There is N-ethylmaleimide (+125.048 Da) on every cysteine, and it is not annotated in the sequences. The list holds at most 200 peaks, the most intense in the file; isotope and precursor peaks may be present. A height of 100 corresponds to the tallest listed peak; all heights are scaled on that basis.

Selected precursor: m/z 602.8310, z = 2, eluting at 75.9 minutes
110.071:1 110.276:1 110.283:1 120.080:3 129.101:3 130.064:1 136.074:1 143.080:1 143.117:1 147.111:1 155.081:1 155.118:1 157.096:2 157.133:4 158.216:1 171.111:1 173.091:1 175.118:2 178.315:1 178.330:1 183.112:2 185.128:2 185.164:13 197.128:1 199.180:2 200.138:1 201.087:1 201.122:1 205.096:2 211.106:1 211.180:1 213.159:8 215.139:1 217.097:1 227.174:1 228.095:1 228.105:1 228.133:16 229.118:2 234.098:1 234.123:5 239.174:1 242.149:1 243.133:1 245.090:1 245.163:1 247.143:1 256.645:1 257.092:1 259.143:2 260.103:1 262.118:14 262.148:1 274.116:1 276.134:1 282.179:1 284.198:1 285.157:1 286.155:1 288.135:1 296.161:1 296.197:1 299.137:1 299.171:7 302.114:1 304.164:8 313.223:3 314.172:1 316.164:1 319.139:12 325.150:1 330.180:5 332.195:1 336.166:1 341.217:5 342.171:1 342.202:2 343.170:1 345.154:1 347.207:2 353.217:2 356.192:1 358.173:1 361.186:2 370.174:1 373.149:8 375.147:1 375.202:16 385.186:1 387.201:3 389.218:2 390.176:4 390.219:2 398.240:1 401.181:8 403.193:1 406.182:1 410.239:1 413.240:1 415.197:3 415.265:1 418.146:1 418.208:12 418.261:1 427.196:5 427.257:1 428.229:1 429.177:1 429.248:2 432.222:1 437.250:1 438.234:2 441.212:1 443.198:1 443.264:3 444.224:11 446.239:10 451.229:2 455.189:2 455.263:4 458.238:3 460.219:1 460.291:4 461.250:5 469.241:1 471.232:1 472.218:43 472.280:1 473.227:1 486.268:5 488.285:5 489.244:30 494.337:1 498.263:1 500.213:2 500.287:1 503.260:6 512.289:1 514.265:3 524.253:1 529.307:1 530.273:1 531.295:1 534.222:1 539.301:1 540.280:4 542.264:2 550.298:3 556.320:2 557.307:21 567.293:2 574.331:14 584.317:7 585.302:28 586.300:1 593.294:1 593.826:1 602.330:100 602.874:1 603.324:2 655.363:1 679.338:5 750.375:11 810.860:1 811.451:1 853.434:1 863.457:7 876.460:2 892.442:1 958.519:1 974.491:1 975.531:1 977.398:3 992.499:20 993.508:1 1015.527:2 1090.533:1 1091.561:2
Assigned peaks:
175.12  y1 +R
304.16  y2 +E
451.23  y3 +F
550.30  y4 +V
679.34  y5 +E
750.38  y6 +A
863.46  y7 +L
992.50  y8 +E
1091.56  y9 +V
213.16  b2 +LV
342.20  b3 +E
655.36  b6 +LAE
974.49  y8-H2O
185.16  a2
593.83  p-H2O++
120.08  F immonium
993.51  y8 iso1
Interpretation: LVELAEVFER
P(correct): 99%
Calculated mass: 1203.6499 Da; Precursor mass error: -2.1 ppm; Share of listed intensity explained: 14%; Backbone bonds with an ion: 9 of 9; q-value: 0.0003; Order not fixed by the main ion series: none

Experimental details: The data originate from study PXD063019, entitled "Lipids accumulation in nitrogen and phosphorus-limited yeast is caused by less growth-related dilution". The study's record names Yarrowia lipolytica and Rhodotorula toruloides. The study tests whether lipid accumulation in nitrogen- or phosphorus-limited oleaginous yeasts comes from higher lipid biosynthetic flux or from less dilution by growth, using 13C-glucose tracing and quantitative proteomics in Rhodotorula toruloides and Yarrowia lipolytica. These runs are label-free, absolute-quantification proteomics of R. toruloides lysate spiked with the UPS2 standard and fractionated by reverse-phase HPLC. Sample conditions: strain: IFO0880; material: cells; method: label-free data-dependent acquisition, Orbitrap Fusion Lumos. The digesting enzyme was trypsin. The experiment used HCD for fragmentation.